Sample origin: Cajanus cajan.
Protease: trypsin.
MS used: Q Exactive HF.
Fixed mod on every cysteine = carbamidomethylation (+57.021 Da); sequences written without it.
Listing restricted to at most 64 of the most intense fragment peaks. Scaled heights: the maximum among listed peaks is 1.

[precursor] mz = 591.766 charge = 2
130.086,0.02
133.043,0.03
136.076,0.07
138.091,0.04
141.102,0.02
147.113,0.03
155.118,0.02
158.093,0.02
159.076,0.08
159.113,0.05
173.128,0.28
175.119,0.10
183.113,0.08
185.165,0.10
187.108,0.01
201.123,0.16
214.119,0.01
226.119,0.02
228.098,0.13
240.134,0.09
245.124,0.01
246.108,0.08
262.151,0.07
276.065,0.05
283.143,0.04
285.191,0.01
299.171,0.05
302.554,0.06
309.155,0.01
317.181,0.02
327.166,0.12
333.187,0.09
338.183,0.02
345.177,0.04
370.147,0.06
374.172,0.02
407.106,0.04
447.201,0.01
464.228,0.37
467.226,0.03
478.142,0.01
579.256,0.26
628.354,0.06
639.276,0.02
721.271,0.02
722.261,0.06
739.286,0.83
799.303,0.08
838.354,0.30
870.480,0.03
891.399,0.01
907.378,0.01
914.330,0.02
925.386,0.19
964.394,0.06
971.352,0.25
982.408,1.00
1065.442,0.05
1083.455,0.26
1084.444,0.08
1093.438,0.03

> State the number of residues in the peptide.
The peptide is 11 residues long.

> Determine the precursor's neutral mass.
From (m/z − 1.00728) × 2 we get 1181.517 Da.

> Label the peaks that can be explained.
ion	m/z
Imm-C(cam)	133.04
y1-NH3	158.09
int. TG	159.08
int. SV-CO	159.11
a2	173.13
y1	175.12
b2-H2O	183.11
int. SV	187.11
b2	201.12
int. TGS-H2O	228.10
b3-H2O	240.13
y2-NH3	245.12
int. TGS	246.11
y2	262.15
int. CD	276.07
a4	317.18
b4-H2O	327.17
y3	333.19
b4	345.18
y6^2	370.15
int. CDM	407.11
y4-NH3	447.20
y4	464.23
int. CDMA	478.14
y5	579.26
y6-H2O	721.27
y6-NH3	722.26
y6	739.29
y7	838.35
y8-H2O	907.38
y8	925.39
y9-H2O	964.39
y9	982.41
y10-H2O	1065.44
y10	1083.46

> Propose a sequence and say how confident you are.
1) VTGSVCDMASR (99%)

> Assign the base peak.
m/z: 982.408 | Ion: y9 | Description: the last 9 residues (GSVCDMASR), charge 1+

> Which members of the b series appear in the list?
b2 and b4.

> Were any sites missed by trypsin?
No.

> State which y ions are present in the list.
y1, y2, y3, y4, y5, y6, y7, y8, y9 and y10.